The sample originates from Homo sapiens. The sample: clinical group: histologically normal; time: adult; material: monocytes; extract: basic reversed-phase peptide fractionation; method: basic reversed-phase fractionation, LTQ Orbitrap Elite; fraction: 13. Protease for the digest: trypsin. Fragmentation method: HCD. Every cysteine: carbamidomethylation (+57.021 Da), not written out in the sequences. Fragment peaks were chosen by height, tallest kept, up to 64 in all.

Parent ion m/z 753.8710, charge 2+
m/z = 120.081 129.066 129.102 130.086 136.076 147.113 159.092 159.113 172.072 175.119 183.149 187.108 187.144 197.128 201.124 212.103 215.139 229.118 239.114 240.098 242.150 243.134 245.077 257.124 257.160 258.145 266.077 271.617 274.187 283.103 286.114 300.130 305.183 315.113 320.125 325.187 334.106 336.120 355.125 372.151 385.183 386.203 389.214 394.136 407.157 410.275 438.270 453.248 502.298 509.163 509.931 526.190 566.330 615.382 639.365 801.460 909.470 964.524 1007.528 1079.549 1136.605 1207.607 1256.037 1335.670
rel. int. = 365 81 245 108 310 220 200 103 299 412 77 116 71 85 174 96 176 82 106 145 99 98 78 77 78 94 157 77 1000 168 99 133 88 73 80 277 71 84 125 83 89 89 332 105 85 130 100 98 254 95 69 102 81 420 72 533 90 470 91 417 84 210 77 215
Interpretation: (carb)-QQQDYWLIDVR
Certainty: 0.99
Chemical formula: C67H99N19O21
Explained intensity: 56%
Protein: Aminopeptidase N (ANPEP, P15144)
Position in protein: 596-606
Protein's organism: Homo sapiens
Residues whose order the peaks leave open: none
Peak labels: 175.119: y_1 | 274.187: y_2 | 389.214: y_3 | 502.298: y_4 | 615.382: y_5 | 801.460: y_6 | 964.524: y_7 | 1079.549: y_8 | 1207.607: y_9 | 1335.670: y_10 | 172.072: b_1 | 300.130: b_2 | 257.160: y_2-NH3 | 283.103: b_2-NH3 | 526.190: b_4-NH3 | 201.124: internal ID-CO | 229.118: internal ID | 257.124: internal QQ | 372.151: internal QQD | 407.157: internal QDY | 136.076: imm. Y | 159.092: imm. W